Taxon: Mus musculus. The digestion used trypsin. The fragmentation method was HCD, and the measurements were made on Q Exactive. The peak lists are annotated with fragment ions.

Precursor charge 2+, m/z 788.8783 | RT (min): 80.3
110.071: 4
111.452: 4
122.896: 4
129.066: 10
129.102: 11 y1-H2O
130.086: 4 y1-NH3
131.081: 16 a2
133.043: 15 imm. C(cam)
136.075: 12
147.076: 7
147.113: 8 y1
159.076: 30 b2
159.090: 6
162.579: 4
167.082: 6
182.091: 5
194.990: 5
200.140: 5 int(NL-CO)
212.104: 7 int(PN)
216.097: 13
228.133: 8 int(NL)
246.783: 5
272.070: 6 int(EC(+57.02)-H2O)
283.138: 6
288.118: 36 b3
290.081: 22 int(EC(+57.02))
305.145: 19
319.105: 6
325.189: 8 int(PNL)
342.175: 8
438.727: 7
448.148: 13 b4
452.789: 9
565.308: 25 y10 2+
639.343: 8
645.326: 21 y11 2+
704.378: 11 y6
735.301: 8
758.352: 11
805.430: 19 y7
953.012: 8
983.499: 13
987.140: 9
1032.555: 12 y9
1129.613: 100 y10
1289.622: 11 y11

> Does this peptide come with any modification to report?
Yes, the peptide carries carbamidomethylation on C4.

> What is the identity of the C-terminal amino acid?
Lysine [K].

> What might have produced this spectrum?
1) SAEC(+57.02)PNLTDSLLEK (0.99)